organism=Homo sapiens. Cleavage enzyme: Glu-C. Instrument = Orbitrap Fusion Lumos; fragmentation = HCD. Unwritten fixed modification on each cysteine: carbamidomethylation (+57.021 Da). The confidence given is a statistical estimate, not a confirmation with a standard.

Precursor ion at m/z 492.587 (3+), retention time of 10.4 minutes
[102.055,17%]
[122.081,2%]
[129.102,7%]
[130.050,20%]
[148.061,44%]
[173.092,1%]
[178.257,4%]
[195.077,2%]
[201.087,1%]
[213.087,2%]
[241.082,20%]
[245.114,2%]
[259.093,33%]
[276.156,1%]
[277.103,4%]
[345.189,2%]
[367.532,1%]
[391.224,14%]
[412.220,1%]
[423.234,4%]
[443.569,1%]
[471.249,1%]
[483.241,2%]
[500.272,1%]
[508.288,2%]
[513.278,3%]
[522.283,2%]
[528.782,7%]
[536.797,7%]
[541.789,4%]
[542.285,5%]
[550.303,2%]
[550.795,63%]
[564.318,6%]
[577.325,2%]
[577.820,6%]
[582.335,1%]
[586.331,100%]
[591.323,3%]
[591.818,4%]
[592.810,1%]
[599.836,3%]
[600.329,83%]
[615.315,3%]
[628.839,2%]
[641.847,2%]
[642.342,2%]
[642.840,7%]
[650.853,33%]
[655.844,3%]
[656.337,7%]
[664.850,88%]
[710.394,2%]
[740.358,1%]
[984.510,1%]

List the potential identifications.
TSRKSREPTGVEE 0.99

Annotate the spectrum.
148.061 is y1 | 277.103 is y2 | 345.189 is b3 | 423.234 is b7++ | 522.283 is b9++ | 550.795 is b10++ | 600.329 is b11++ | 664.850 is b12++ | 130.050 is y1-H2O | 259.093 is y2-H2O | 513.278 is b9-H2O++ | 541.789 is b10-H2O++ | 542.285 is b10-NH3++ | 591.323 is b11-H2O++ | 591.818 is b11-NH3++ | 655.844 is b12-H2O++ | 656.337 is b12-NH3++ | 102.055 is E immonium

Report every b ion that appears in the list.
b3, b7, b9, b10, b11 and b12.

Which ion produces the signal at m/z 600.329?
The signal at m/z 600.329 is annotated b11++: the first 11 residues (TSRKSREPTGV), charge 2+.

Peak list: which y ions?
y1 and y2.

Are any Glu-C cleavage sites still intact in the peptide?
n = 1; after E12.